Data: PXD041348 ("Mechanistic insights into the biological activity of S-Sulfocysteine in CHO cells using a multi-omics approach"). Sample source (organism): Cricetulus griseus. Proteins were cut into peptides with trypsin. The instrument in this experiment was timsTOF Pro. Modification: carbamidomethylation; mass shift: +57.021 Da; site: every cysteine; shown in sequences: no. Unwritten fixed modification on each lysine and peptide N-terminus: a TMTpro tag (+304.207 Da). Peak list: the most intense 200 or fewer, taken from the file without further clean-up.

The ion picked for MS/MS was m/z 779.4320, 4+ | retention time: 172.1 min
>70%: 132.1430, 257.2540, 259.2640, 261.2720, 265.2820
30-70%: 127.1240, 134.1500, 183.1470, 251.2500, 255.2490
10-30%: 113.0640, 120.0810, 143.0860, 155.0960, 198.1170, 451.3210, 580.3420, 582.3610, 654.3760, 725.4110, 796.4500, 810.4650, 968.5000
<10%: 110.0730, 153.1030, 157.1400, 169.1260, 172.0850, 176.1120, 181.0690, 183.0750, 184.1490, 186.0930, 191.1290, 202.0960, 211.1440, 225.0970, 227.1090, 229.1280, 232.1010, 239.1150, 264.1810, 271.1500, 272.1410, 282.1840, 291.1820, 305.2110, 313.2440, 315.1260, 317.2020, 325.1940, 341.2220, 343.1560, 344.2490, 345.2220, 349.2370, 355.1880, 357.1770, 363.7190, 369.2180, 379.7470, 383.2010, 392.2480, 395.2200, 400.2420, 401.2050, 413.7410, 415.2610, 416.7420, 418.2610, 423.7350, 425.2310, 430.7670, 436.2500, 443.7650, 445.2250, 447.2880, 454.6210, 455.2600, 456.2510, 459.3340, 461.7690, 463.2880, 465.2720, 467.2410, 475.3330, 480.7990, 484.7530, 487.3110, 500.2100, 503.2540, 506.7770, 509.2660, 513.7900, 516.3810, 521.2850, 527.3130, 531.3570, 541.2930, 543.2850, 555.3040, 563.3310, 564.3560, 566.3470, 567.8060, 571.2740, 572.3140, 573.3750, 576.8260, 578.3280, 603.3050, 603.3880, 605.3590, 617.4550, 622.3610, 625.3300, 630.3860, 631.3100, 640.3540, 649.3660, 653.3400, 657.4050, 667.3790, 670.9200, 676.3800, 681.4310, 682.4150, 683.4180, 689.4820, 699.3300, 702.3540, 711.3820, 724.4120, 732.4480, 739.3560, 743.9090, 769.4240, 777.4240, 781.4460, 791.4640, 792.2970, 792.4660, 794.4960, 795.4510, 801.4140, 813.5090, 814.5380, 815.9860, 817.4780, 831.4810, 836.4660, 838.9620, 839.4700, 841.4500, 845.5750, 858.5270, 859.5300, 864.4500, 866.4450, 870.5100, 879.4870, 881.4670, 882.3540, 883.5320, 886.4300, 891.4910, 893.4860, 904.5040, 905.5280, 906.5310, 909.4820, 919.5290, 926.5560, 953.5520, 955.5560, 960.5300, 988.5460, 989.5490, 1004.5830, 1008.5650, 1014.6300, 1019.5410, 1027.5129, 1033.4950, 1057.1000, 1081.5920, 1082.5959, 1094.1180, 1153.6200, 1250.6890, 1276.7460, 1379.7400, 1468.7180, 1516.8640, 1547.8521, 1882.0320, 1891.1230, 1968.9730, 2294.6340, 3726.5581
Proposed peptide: SYVAAGDLAPINAFIGGLAAQEVMK [0.90]
Modifications: only the fixed ones
Elemental formula: C129[13C]14H230N30[15N]4O40S
Error: -2.9 ppm
From protein: Ubiquitin-like modifier-activating enzyme 1 (Uba1, G3IBG3)
Residues: 387-411
Species: Cricetulus griseus
Observed mass: 3113.699 Da
Order not fixed by the main ion series: G6-D7, A9-A13, F14-G16, G17-Q21
What each peak is: Imm-F at 120.08, reporter ion at 127.12, reporter ion at 132.14, reporter ion at 134.15, y3++ at 341.22, b1 at 392.25, y1 at 451.32, a2 at 527.31, b2 at 555.30, y2 at 582.36, b3 at 654.38, y3 at 681.43, b4 at 725.41, y4-H2O at 792.47, b5 at 796.45, y4 at 810.47, b7 at 968.50, y17-H2O++ at 1008.57, b8 at 1081.59, y9 at 1250.69, b13 at 1547.85